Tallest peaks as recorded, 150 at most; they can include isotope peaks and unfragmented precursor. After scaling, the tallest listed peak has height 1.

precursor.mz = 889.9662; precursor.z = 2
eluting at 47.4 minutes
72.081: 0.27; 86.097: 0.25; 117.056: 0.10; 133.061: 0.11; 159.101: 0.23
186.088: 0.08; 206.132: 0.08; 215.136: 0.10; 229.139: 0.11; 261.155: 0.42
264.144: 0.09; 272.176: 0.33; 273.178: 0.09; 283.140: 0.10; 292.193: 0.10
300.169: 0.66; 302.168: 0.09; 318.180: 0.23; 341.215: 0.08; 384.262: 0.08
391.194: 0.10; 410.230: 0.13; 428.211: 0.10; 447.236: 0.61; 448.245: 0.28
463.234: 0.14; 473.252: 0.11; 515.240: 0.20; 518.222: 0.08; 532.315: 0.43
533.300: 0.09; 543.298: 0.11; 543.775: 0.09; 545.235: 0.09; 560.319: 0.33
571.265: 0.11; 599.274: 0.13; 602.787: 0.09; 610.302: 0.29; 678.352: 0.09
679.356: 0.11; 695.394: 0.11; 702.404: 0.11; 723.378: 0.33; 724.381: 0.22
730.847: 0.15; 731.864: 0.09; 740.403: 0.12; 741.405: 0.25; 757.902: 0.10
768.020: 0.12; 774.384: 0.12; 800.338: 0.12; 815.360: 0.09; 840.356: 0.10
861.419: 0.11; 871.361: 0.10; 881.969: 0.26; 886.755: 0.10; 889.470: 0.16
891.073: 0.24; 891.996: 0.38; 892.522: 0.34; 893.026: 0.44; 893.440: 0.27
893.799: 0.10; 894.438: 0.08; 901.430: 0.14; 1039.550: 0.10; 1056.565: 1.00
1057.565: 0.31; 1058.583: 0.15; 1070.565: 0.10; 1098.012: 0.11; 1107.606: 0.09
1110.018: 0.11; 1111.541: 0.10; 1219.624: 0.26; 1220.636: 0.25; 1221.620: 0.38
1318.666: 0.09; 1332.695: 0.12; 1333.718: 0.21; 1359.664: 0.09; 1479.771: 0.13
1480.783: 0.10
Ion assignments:
ion	m/z
y2 +NK	261.16
y5 +ATV	532.32
y7 +GI	702.40
y10 +PEQ	1056.57
y11 +Y	1219.62
y12 +I	1332.70
y13 +F	1479.77
y13++	740.40
b2 +WL	300.17
b3 +F	447.24
b4 +I	560.32
b5 +Y	723.38
b11	1318.67
y10-NH3	1039.55
y13-NH3++	731.86
a2	272.18
internal EQGI	428.21
internal YPEQ	518.22
immonium V	72.08
immonium L/I	86.10
a2 13C	273.18
b5 13C	724.38
y10 13C	1057.57
y11 13C	1220.64
y13 13C	1480.78
Rank 1: WLFIYPEQGIATVNK
Probability correct: 99%
Modifications: none | Formula: C86H127N19O22 | Theoretical neutral mass: 1777.9403 Da | Error: -12.6 ppm | Intensity explained: 43% | Backbone bonds with an ion: 8 of 14

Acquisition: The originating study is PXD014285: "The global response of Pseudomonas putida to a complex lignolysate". Biological source: Pseudomonas putida KT2440. Recorded for this sample: strain: KT2440; material: cell pellet; time: 10 hours. The sample was digested using trypsin. What were the spectra measured on? 6550 iFunnel Q-TOF LC/MS.